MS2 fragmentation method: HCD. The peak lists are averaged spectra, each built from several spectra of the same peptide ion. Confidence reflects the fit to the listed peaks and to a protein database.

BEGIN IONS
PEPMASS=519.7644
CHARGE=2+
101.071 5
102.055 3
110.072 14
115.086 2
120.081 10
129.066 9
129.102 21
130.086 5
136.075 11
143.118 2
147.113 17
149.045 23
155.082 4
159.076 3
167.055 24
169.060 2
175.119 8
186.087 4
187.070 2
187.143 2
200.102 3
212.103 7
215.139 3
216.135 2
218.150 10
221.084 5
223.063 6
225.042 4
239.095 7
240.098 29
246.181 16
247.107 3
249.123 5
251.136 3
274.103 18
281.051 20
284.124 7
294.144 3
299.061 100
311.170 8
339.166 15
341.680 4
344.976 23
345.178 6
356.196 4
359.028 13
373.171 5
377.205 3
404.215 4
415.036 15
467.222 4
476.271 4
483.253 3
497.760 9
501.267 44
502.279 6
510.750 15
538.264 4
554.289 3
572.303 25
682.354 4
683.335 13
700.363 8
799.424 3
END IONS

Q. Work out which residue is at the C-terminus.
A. Lysine [K].

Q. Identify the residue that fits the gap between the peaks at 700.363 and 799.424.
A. The separation is 99.061, consistent with valine (V) at residue mass 99.068.

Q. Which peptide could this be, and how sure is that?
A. Q(pyro)QVQAPGEAK - near certain, 99%

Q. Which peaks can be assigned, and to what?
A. 101.071: imm Q, 102.055: imm E, 129.102: y_1-H2O, 130.086: y_1-NH3, 147.113: y_1, 212.103: a_2, 218.150: y_2, 240.098: b_2, 251.136: y_5²⁺, 284.124: int. PGE, 311.170: a_3, 339.166: b_3, 341.680: y_7-H2O²⁺, 356.196: int. QVQ, 404.215: y_4, 467.222: b_4, 483.253: y_5-H2O, 501.267: y_5, 502.279: y_5 isotope, 538.264: b_5, 554.289: y_6-H2O, 572.303: y_6, 682.354: y_7-H2O, 683.335: y_7-NH3, 700.363: y_7, 799.424: y_8